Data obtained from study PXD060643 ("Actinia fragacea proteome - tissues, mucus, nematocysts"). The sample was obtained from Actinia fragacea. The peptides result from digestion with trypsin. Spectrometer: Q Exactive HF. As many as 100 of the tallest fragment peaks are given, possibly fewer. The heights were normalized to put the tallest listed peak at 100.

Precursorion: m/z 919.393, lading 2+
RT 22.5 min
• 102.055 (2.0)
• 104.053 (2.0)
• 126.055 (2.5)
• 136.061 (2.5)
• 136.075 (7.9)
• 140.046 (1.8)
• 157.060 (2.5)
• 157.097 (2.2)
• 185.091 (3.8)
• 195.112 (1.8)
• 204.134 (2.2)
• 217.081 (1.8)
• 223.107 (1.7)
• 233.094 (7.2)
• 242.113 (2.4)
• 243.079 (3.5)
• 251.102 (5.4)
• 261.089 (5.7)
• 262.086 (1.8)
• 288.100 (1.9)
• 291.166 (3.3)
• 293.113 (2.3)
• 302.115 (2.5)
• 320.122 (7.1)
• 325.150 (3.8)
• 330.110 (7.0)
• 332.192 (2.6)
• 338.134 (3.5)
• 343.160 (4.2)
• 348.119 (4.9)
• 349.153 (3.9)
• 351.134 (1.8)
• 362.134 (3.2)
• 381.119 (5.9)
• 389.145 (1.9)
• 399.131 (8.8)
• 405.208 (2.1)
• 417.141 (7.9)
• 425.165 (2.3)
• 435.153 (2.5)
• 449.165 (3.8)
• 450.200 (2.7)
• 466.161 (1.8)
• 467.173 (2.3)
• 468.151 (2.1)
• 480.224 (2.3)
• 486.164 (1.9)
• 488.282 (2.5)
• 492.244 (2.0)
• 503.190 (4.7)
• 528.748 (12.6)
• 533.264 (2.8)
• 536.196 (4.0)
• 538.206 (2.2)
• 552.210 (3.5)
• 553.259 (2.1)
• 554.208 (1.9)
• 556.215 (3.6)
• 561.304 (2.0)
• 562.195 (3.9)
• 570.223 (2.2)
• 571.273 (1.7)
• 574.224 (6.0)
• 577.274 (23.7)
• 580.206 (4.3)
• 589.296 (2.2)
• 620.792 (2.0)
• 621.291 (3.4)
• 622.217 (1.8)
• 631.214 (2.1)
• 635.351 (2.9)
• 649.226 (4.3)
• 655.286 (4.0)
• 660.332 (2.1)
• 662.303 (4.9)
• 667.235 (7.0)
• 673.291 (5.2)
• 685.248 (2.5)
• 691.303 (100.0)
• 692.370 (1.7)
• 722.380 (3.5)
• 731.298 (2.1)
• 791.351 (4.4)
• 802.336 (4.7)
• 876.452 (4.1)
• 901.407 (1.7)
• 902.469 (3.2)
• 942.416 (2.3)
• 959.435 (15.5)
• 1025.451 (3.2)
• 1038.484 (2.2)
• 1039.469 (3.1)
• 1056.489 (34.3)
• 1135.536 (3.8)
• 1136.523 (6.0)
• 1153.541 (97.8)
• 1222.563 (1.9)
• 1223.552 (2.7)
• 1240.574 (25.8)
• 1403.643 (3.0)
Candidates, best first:
1. EMSSYSPPPAEEQNSGK (90%)
Mods: none
Elemental formula: C76H116N20O31S
Bond coverage: 13 of 16
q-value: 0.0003
From protein: High mobility group protein B1-like (LOC116304372, A0A6P8IS26)
Location: 76-92
Residues whose order the peaks leave open: E1-M2, P9-A10, G16-K17
Interpreted peaks: y2 204.134 | y3 291.166 | y4 405.208 | y5 533.264 | y6 662.303 | y7 791.351 | y9 959.435 | y9^2 480.224 | y10 1056.489 | y10^2 528.748 | y11 1153.541 | y11^2 577.274 | y12 1240.574 | y12^2 620.792 | y13 1403.643 | b2 261.089 | b3 348.119 | b4 435.153 | b6 685.248 | y9-NH3 942.416 | y10-H2O 1038.484 | y10-NH3 1039.469 | y11-H2O 1135.536 | y11-NH3 1136.523 | y12-H2O 1222.563 | y12-NH3 1223.552 | b2-H2O 243.079 | b3-H2O 330.110 | b4-H2O 417.141 | b5-H2O 580.206 | b6-H2O 667.235 | a1 102.055 | a2 233.094 | a3 320.122 | internal SP-CO 157.097 | internal SP 185.091 | internal PP 195.112 | internal SY-CO 223.107 | internal SY 251.102 | internal SSY 338.134 | internal SSYS 425.165 | internal PPPAE 492.244 | imm(M) 104.053 | imm(Y) 136.075